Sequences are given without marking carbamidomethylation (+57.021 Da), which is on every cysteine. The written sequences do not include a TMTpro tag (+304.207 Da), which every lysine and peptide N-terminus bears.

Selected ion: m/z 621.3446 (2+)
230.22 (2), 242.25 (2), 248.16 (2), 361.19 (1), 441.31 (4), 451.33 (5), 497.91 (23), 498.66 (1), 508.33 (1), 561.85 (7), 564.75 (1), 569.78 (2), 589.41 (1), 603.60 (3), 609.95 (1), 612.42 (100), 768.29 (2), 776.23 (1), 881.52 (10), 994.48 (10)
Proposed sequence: NYWLLQT
Conf.: high, 95%
Other candidates: -
Elemental formula: C53[13C]7H89N11[15N]2O15 | Monoisotopic mass: 1240.6777 Da | Precursor error: -2.4 ppm | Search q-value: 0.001 | From protein: Sugar transporter SWEET1 (SLC50A1, Q9BRV3) | Protein positions: 215-221 | Protein's organism: Homo sapiens
Matched peaks: 248.16 -> y2; 361.19 -> y3; 612.42 -> parent-H2O++; 768.29 -> b3; 881.52 -> b4; 994.48 -> b5

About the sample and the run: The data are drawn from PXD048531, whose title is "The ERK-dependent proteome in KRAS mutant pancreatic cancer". The analysed material came from Homo sapiens. Urea lysis, reduction/alkylation, LysC/trypsin digestion, TMTpro 16-plex labelling, high-pH RP fractionation (24 proteome fractions; Fe-NTA then TiO2 phosphoenrichment), nanoLC C18 120 min on Orbitrap Fusion Lumos, SPS-MS3 for proteome, HCD MS2 for phosphoproteome. The sample: material: cultured cells; health: pancreatic ductal adenocarcinoma (KRAS mutant); extract: total peptides (global proteome); multiplexed conditions: SCH772984 1 uM vs vehicle (DMSO), 1 h and 24 h; fraction: 16. Cleaved with trypsin. Acquisition: CID on Orbitrap Fusion Lumos. Fragments were measured at unit resolution, so match them within 0.5 m/z.